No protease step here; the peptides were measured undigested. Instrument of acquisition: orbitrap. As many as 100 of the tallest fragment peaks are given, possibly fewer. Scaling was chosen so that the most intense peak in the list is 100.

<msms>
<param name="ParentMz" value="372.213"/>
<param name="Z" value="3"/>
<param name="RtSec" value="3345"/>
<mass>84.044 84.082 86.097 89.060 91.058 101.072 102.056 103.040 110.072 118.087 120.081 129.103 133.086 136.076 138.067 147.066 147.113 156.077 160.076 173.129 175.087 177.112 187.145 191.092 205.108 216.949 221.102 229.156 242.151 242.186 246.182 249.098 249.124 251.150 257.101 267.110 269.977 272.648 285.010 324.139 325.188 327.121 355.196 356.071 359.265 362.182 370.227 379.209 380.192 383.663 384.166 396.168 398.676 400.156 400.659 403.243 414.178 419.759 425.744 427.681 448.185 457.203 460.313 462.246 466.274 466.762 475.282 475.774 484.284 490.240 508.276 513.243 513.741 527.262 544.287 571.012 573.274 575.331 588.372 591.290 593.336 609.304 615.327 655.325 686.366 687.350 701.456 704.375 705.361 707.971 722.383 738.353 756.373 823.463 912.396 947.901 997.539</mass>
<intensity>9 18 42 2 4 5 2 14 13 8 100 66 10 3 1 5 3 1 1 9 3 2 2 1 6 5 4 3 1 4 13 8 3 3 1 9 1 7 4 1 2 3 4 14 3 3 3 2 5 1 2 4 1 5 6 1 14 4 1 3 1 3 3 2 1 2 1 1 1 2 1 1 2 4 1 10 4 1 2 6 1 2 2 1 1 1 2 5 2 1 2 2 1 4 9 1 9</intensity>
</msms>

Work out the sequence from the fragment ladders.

Since the precursor at m/z 372.213 has charge 3+, its neutral mass is 1113.617 Da.

The y ladder begins at 19.018 (water plus a proton) and is read from the C-terminus:
y1 118.087: +99.069 = V
y2 246.182: +128.095 = K
y3 359.265: +113.083 = L/I
y4 460.313: +101.048 = T
y5 588.372: +128.059 = Q
y6 701.456: +113.084 = L/I
What is left from the last y ion to MH+: 413.17 = residues left unassigned

Beginning at a proton (1.007), read the b ions from the N-terminus:
b(n) 414.178: +413.171 = residues left unassigned
b(n) 527.262: +113.084 = L/I
b(n) 655.325: +128.063 = Q
b(n) 756.373: +101.048 = T
b(n) 997.539: +241.166 = a mass that would fit K + L/I
How far from the last b ion to MH+ minus water? 99.07 = V

Combined: <413.171>LQTLKV. These steps give only the mass of each gap. L stands for leucine or isoleucine, which have the same mass.

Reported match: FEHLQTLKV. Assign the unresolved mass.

413.171: FEH, 413.170 by calculation
The whole peptide comes to 1113.618 Da, against 1113.617 measured.

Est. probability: 0.99
Fragment annotation: y1 at 118.09, y2 at 246.18, y3 at 359.27, y4 at 460.31, y5 at 588.37, y6 at 701.46, y7++ at 419.76, y8++ at 484.28, b3 at 414.18, b4 at 527.26, b5 at 655.33, b6 at 756.37, b8 at 997.54, y2-NH3 at 229.16, y8-H2O++ at 475.28, y8-NH3++ at 475.77, b3-H2O at 396.17, b6-H2O at 738.35, a2 at 249.12, internal LQ at 242.15, internal LK at 242.19, internal EH-H2O at 249.10, internal HL at 251.15, internal EH at 267.11, internal EHL-H2O at 362.18, internal HLQ at 379.21, internal EHL at 380.19, imm E-H2O at 84.04, imm K-NH3 at 84.08, imm L/I at 86.10, imm Q at 101.07, imm E at 102.06, imm H at 110.07, imm F at 120.08